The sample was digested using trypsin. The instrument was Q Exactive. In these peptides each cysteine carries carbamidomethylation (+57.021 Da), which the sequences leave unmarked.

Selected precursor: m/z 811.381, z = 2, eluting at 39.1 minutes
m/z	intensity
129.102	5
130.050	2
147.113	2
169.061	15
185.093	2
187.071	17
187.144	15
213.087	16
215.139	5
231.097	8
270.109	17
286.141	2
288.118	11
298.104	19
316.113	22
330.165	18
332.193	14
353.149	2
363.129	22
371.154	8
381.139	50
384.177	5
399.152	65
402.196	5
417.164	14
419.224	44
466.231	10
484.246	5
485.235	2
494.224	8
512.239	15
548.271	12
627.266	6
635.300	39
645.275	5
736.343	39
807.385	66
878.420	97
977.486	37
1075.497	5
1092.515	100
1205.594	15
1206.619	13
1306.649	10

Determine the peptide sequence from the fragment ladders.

Precursor neutral mass is 1620.747 Da (m/z 811.381, charge state 2+).

y ladder (C-terminus first), start = water + proton (19.018):
y1 147.113: +128.095 = K
y3 332.193: +185.080 = a gap (could be A + N, or G + Q, in either order)
y4 419.224: +87.031 = S
y5 548.271: +129.047 = E
y6 635.300: +87.029 = S
y7 736.343: +101.043 = T
y8 807.385: +71.042 = A
y9 878.420: +71.035 = A
y10 977.486: +99.066 = V
y11 1092.515: +115.029 = D
y12 1205.594: +113.079 = L/I
y13 1306.649: +101.055 = T
Delta mass, final y ion to intact peptide (MH+): 315.11 = a gap (could be E + W, in either order)

b-ion series, N-terminus onward, starting at 1.007 (a proton):
b? 187.071: +186.064 = a gap (could be W, or A + D, or E + G, in either order)
b? 316.113: +129.042 = maybe E
b? 417.164: +101.051 = T
b? 645.275: +228.111 = a gap (could be D + L/I, or E + V, or M + P, in either order)

From these steps alone: <gap 186.064><gap 129.042>TLDVAATSES<gap 185.080>K. Read L as L or I.

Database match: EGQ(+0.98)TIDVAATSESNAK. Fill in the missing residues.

- EG: calculated 186.064, observed 186.064
- Q(+0.98): calculated 129.043, observed 129.042
- NA: calculated 185.080, observed 185.080
The whole peptide comes to 1620.748 Da, against 1620.747 measured.

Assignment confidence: 99%
Fragment matches: 1092.515 y11; 878.420 y9; 807.385 y8; 399.152 b4-H2O; 419.224 y4; 635.300 y6; 736.343 y7; 977.486 y10; 316.113 b3; 298.104 b3-H2O; 330.165 internal TID; 187.071 b2; 213.087 internal Q(+0.98)T-H2O; 187.144 internal TI-CO; 169.061 b2-H2O; 1205.594 y12; 512.239 b5-H2O; 417.164 b4; 332.193 y3; 548.271 y5; 288.118 a3; 1306.649 y13; 231.097 internal Q(+0.98)T; 627.266 b6-H2O; 1075.497 y11-NH3; 215.139 internal TI; 129.102 y1-H2O; 645.275 b6; 402.196 y4-NH3; 147.113 y1; 286.141 internal DVA